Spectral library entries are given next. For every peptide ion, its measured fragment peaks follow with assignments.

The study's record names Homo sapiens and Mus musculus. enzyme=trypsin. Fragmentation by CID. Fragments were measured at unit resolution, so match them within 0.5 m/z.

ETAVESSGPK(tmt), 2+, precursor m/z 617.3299
* 229.04 1
* 238.12 2
* 284.38 5
* 300.12 3
* 302.17 9 [b3]
* 318.24 1
* 343.81 1
* 355.14 13
* 358.24 2
* 371.09 1
* 371.93 1
* 373.15 3 [a4]
* 376.18 7 [y1]
* 383.31 18 [b4-H2O]
* 401.17 15 [b4]
* 417.10 4
* 431.14 2
* 457.87 4
* 460.54 2
* 466.73 9 [y7(2+)]
* 470.22 3
* 473.35 100 [y2]
* 474.41 5 [y2 isotope]
* 484.16 2
* 494.00 2
* 502.33 11 [y8(2+) or a5]
* 512.23 19 [b5-H2O]
* 529.45 2
* 530.42 92 [y3]
* 531.41 3 [y3 isotope]
* 552.88 2 [y9(2+)]
* 557.22 3
* 567.53 1
* 571.18 1
* 572.19 2
* 581.41 7
* 590.11 7
* 599.37 36 [y4-H2O or b6-H2O]
* 604.88 2
* 608.22 14 [p-H2O(2+)]
* 608.84 2
* 650.31 2
* 656.17 1
* 668.30 19
* 669.17 4
* 686.20 16 [b7-H2O]
* 687.24 2 [b7-H2O isotope]
* 697.53 1
* 704.37 73 [y5]
* 705.39 4 [y5 isotope]
* 707.08 2
* 725.31 16
* 726.20 2
* 733.29 2
* 743.25 13 [b8-H2O]
* 743.94 4
* 761.21 22 [b8]
* 761.87 3
* 815.39 5 [y6-H2O]
* 833.43 60 [y6]
* 834.46 2 [y6 isotope]
* 932.51 7 [y7]
* 933.31 2 [y7 isotope]
* 1003.53 2
Reliability: 99%